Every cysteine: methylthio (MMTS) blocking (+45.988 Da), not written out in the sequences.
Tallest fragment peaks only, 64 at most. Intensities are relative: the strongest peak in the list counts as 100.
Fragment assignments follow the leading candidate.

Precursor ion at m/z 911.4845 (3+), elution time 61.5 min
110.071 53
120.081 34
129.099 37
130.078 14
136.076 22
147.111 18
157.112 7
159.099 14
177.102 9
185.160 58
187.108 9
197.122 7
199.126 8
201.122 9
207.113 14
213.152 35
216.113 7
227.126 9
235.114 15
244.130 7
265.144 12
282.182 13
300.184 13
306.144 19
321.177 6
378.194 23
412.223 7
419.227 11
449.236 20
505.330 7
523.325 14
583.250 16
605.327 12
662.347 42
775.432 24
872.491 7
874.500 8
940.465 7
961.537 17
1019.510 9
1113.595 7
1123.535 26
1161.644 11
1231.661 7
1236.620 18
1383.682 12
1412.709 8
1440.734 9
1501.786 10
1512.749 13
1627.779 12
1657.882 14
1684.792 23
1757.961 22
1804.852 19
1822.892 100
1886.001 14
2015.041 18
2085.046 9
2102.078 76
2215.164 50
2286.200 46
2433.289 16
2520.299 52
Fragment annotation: 147.111 -> y1 +K, 321.177 -> y3 +SS, 378.194 -> y4 +G, 449.236 -> y5 +A, 605.327 -> y7 +GV, 662.347 -> y8 +G, 775.432 -> y9 +I, 874.500 -> y10 +V, 961.537 -> y11 +S, 1161.644 -> y13 +TV, 1501.786 -> y16 +PQD, 1657.882 -> y17 +R, 1886.001 -> y19 +EV, 2015.041 -> y20 +E, 2102.078 -> y21 +S, 2215.164 -> y22 +L, 2286.200 -> y23 +A, 2433.289 -> y24 +F, 2520.299 -> y25 +S, 1231.661 -> b11, 216.113 -> y5-H2O^2, 2085.046 -> y21-NH3, 282.182 -> b3-H2O, 187.108 -> internal VS, 201.122 -> internal LS, 306.144 -> internal SFA, 419.227 -> internal LSFA, 120.081 -> imm. F
First choice: VLSFALSEEVRPQDTVSVIGGVAGSSK
Estimated confidence: 99%
Close rivals: -
PTMs: none | Error: -2.8 ppm | Share of listed intensity explained: 47% | Bonds covered: 19 of 26 | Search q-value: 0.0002 | Measured neutral mass: 2731.432 Da | Stretches of unproven order: V1-L2, E9-V10, P12-D14, T15-V16, G21-V22

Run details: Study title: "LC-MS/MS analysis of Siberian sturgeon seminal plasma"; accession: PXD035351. Taxon: Acipenser baerii. Experimental condition: material: seminal plasma; treatment: LH-RH injection. Proteolytic enzyme: trypsin. The mass spectrometer used for acquisition was Orbitrap Exploris 480.